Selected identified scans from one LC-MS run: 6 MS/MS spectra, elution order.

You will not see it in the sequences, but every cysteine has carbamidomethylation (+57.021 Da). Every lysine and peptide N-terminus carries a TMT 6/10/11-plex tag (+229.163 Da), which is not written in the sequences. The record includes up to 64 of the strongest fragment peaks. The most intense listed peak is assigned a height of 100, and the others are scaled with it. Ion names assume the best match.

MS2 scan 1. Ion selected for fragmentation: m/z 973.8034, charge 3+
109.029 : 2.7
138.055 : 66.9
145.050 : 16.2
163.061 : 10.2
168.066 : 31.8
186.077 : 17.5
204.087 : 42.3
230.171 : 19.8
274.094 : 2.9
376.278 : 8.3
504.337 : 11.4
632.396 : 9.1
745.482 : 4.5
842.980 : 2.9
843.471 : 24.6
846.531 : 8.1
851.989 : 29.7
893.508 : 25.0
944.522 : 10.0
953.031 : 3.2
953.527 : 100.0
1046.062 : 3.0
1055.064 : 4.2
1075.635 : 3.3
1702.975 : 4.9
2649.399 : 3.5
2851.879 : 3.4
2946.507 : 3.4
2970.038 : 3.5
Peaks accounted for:
m/z 376.278: y1
m/z 504.337: y2
m/z 632.396: y3
m/z 745.482: y4
m/z 846.531: y5
m/z 1075.635: y7
m/z 138.055: oxonium HexNAc fragment
m/z 168.066: oxonium HexNAc-2H2O
m/z 186.077: oxonium HexNAc-H2O
m/z 204.087: oxonium HexNAc
m/z 851.989: Y0^2
m/z 953.527: Y1^2
m/z 1055.064: Y2^2
m/z 1702.975: Y0
m/z 230.171: intact tag
Sequences that fit:
1. FN(+1216.42)HTQTIQQK, probability 0.90
Intensity explained: 76%; From protein: Neuronal cell adhesion molecule (Nrcam, Q810U4); Protein positions: 216-225

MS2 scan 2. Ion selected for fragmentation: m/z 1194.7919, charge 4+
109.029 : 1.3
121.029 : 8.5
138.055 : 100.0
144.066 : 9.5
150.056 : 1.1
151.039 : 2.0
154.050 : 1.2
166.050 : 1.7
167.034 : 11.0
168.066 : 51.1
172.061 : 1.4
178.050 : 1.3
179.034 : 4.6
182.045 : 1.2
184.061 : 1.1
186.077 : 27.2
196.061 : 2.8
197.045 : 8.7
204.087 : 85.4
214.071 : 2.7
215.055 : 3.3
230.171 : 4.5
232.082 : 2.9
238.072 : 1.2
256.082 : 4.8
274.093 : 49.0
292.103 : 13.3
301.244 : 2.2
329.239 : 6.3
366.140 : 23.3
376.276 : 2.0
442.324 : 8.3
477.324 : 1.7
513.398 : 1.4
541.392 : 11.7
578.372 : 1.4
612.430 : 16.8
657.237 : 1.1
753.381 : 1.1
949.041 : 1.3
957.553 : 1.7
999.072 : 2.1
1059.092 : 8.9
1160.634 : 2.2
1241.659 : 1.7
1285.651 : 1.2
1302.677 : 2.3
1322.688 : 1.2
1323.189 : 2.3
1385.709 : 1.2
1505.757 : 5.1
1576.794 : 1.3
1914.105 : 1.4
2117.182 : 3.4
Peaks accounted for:
m/z 376.276: y1
m/z 477.324: y2
m/z 578.372: y3
m/z 1302.677: y10
m/z 329.239: b1
m/z 442.324: b2
m/z 541.392: b3
m/z 612.430: b4
m/z 1285.651: y10-NH3
m/z 301.244: a1
m/z 513.398: a3
m/z 138.055: oxonium HexNAc fragment
m/z 144.066: oxonium HexNAc fragment
m/z 168.066: oxonium HexNAc-2H2O
m/z 186.077: oxonium HexNAc-H2O
m/z 204.087: oxonium HexNAc
m/z 274.093: oxonium NeuAc-H2O
m/z 292.103: oxonium NeuAc
m/z 366.140: oxonium HexHexNAc
m/z 657.237: oxonium HexHexNAcNeuAc
m/z 957.553: Y0^2
m/z 1059.092: Y1^2
m/z 1160.634: Y2^2
m/z 1241.659: Y3^2
m/z 1322.688: Y4^2
m/z 1914.105: Y0
m/z 2117.182: Y1
m/z 230.171: intact tag
m/z 1323.189: Y4^2+i
Sequences that fit:
1. VLVAPPSEEANTTK plus an N-glycan near 2862 Da; its composition is open, probability 0.90

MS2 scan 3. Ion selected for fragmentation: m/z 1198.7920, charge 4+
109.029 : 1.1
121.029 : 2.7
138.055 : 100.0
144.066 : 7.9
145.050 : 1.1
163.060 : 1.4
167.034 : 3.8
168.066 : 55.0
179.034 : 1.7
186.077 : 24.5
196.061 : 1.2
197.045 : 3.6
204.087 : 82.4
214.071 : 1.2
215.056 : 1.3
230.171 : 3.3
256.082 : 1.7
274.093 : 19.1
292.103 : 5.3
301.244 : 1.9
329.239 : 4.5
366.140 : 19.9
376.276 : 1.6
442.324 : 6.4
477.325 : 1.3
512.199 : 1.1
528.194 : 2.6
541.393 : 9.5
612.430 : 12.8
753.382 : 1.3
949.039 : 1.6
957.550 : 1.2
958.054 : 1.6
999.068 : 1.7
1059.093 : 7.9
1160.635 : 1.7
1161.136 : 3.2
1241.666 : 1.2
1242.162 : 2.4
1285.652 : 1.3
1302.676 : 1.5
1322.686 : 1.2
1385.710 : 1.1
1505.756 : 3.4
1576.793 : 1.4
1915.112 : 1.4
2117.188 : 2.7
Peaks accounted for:
m/z 376.276: y1
m/z 477.325: y2
m/z 1302.676: y10
m/z 329.239: b1
m/z 442.324: b2
m/z 541.393: b3
m/z 612.430: b4
m/z 1285.652: y10-NH3
m/z 301.244: a1
m/z 138.055: oxonium HexNAc fragment
m/z 144.066: oxonium HexNAc fragment
m/z 168.066: oxonium HexNAc-2H2O
m/z 186.077: oxonium HexNAc-H2O
m/z 204.087: oxonium HexNAc
m/z 274.093: oxonium NeuAc-H2O
m/z 292.103: oxonium NeuAc
m/z 366.140: oxonium HexHexNAc
m/z 512.199: oxonium HexHexNAcFuc
m/z 528.194: oxonium Hex2HexNAc
m/z 957.550: Y0^2
m/z 1059.093: Y1^2
m/z 1160.635: Y2^2
m/z 1241.666: Y3^2
m/z 1322.686: Y4^2
m/z 2117.188: Y1
m/z 230.171: intact tag
m/z 958.054: Y0^2+i
m/z 1161.136: Y2^2+i
m/z 1242.162: Y3^2+i
Sequences that fit:
1. VLVAPPSEEANTTK carrying about 2878 Da of N-glycan of unsettled composition, probability 0.90

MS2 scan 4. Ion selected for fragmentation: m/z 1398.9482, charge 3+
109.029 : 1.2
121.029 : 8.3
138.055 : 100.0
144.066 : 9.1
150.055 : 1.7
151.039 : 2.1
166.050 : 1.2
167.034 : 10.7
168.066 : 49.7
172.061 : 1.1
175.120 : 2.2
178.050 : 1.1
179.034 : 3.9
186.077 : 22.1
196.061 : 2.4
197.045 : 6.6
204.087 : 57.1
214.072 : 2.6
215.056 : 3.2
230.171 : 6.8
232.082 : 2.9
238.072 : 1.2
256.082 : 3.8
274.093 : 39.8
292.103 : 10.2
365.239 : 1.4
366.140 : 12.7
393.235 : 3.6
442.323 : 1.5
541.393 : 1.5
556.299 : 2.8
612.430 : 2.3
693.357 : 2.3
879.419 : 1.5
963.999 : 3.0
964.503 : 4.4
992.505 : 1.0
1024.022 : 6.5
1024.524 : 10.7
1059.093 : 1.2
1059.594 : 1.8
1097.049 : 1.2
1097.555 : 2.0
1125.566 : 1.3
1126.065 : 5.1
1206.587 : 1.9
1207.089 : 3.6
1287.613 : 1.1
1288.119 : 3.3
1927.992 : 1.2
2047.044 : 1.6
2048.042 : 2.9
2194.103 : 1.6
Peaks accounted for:
m/z 175.120: y1
m/z 393.235: b1
m/z 556.299: b2
m/z 693.357: b3
m/z 879.419: b5
m/z 992.505: b6
m/z 365.239: a1
m/z 138.055: oxonium HexNAc fragment
m/z 144.066: oxonium HexNAc fragment
m/z 168.066: oxonium HexNAc-2H2O
m/z 186.077: oxonium HexNAc-H2O
m/z 204.087: oxonium HexNAc
m/z 274.093: oxonium NeuAc-H2O
m/z 292.103: oxonium NeuAc
m/z 366.140: oxonium HexHexNAc
m/z 1024.022: Y1^2
m/z 1097.049: Y1+Fuc^2
m/z 1125.566: Y2^2
m/z 1206.587: Y3^2
m/z 1287.613: Y4^2
m/z 2047.044: Y1
m/z 230.171: intact tag
m/z 1024.524: Y1^2+i
m/z 1097.555: Y1+Fuc^2+i
m/z 1207.089: Y3^2+i
m/z 1288.119: Y4^2+i
m/z 2048.042: Y1+i
Sequences that fit:
1. YYHGELSYLNVTR carrying about 2351 Da of N-glycan of unsettled composition, probability 0.90

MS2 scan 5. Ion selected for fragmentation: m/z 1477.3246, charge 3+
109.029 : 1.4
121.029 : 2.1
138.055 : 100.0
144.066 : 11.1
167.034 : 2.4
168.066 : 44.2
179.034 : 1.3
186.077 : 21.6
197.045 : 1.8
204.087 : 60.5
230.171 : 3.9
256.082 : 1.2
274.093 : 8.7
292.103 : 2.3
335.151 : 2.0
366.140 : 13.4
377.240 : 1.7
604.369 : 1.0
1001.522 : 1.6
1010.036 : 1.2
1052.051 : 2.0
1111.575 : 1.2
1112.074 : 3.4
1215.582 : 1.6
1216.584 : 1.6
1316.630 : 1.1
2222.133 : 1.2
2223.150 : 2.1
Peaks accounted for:
m/z 335.151: y2
m/z 1215.582: y10
m/z 1316.630: y11
m/z 377.240: b1
m/z 604.369: b3
m/z 138.055: oxonium HexNAc fragment
m/z 144.066: oxonium HexNAc fragment
m/z 168.066: oxonium HexNAc-2H2O
m/z 186.077: oxonium HexNAc-H2O
m/z 204.087: oxonium HexNAc
m/z 274.093: oxonium NeuAc-H2O
m/z 292.103: oxonium NeuAc
m/z 366.140: oxonium HexHexNAc
m/z 1010.036: Y0^2
m/z 1111.575: Y1^2
m/z 2222.133: Y1
m/z 230.171: intact tag
m/z 1216.584: y10+i
m/z 2223.150: Y1+i
Sequences that fit:
1. FLNVTPNVEVNVECR, glycosylated (about 2409 Da of glycan, composition uncertain), taking the precursor as the M+2 isotope peak, probability 0.90

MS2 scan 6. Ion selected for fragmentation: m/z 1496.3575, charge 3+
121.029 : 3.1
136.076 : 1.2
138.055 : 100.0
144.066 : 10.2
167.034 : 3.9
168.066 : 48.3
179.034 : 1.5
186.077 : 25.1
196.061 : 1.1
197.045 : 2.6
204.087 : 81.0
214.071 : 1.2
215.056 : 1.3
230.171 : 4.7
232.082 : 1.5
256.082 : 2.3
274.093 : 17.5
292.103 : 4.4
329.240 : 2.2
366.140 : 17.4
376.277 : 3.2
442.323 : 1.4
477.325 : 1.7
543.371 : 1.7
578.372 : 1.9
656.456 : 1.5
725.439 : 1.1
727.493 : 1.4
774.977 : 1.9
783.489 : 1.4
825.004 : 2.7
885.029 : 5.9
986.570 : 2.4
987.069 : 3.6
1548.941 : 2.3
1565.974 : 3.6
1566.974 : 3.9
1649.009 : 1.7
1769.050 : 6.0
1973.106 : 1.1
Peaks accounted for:
m/z 376.277: y1
m/z 477.325: y2
m/z 578.372: y3
m/z 725.439: y4
m/z 329.240: b1
m/z 442.323: b2
m/z 543.371: b3
m/z 656.456: b4
m/z 727.493: b5
m/z 138.055: oxonium HexNAc fragment
m/z 144.066: oxonium HexNAc fragment
m/z 168.066: oxonium HexNAc-2H2O
m/z 186.077: oxonium HexNAc-H2O
m/z 204.087: oxonium HexNAc
m/z 274.093: oxonium NeuAc-H2O
m/z 292.103: oxonium NeuAc
m/z 366.140: oxonium HexHexNAc
m/z 783.489: Y0^2
m/z 885.029: Y1^2
m/z 986.570: Y2^2
m/z 1565.974: Y0
m/z 1769.050: Y1
m/z 230.171: intact tag
m/z 987.069: Y2^2+i
m/z 1566.974: Y0+i
Sequences that fit:
1. VLTLANFTTK carrying about 2920 Da of N-glycan of unsettled composition, taking the precursor as the M+1 isotope peak, probability 0.90

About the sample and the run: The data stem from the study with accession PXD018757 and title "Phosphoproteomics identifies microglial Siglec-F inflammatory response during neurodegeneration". The biological source of the sample is Mus musculus. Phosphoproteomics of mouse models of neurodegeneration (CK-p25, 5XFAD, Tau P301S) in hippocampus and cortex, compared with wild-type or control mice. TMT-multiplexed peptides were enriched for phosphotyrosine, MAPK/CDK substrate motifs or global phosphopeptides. The enzyme used for digestion was trypsin. Fragmentation was done with HCD.